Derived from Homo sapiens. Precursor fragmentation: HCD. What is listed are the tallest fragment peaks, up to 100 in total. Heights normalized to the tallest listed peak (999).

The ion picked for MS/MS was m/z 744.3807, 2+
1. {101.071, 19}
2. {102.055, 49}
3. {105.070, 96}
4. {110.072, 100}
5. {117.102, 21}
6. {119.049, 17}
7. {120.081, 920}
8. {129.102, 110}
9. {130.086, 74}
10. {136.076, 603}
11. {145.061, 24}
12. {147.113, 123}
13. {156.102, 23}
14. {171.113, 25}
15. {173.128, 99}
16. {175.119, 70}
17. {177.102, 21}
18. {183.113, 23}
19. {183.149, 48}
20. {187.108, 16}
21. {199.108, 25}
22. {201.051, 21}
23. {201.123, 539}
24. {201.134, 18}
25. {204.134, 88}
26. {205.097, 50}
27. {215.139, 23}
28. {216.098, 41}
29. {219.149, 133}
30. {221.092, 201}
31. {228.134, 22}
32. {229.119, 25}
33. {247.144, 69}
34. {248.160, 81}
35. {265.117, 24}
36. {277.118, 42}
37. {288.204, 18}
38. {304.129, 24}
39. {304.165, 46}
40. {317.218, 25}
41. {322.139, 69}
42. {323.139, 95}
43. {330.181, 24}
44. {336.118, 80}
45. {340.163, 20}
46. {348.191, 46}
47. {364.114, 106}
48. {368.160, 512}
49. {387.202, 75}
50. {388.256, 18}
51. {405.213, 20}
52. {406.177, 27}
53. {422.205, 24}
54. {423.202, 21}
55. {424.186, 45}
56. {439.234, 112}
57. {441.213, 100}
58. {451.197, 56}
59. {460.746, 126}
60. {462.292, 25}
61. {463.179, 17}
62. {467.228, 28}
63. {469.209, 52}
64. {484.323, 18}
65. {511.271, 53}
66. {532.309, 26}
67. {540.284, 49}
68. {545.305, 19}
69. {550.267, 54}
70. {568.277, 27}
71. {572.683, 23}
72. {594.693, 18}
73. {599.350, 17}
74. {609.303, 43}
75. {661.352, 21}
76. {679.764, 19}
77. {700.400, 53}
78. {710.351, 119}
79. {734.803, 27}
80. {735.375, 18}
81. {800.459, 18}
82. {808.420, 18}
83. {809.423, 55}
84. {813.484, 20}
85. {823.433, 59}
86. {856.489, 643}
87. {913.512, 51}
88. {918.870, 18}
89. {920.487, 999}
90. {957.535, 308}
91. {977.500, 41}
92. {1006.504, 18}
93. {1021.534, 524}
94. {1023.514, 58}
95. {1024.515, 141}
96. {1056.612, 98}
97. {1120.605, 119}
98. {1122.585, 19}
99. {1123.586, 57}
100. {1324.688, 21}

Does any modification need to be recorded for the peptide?
Yes, specifically oxidation on M10.

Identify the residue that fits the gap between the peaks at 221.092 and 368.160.
Observed difference: 147.068. Matching residue: phenylalanine (F). Residue mass: 147.068.

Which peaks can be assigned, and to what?
y1 +R (175.119); y2 +I (288.204); y5 +SM[Oxidation]S (609.303); y6 +T (710.351); y7 +L (823.433); y8 +P (920.487); y8²⁺ (460.746); y9 +T (1021.534); y9²⁺ (511.271); y10 +V (1120.605); y12 +GF (1324.688); b2 +YG (221.092); b3 +F (368.160); b4 +V (467.228); b5 +T (568.277); y5-CH4SO (545.305); y8-CH4SO (856.489); y9-CH4SO (957.535); b5-H2O (550.267); a3 (340.163); a4 (439.234); a5 (540.284); precursor-H2O²⁺ (735.375); int(TP-CO) (171.113); int(VT-CO) (173.128); int(GF-CO) (177.102); int(VT-H2O) (183.113); int(TP) (199.108); int(VT) (201.123); int(GF) (205.097); int(LT) (215.139); int(FV-CO) (219.149); int(FV) (247.144); int(GFV) (304.165); int(FVT-H2O) (330.181); int(FVT) (348.191); int(GFVT) (405.213); Imm-F (120.081); Imm-Y (136.076)

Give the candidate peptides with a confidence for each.
YGFVTPLTSM[Oxidation]SIR (0.99)

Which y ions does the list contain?
y1, y2, y5, y6, y7, y8, y9, y10 and y12.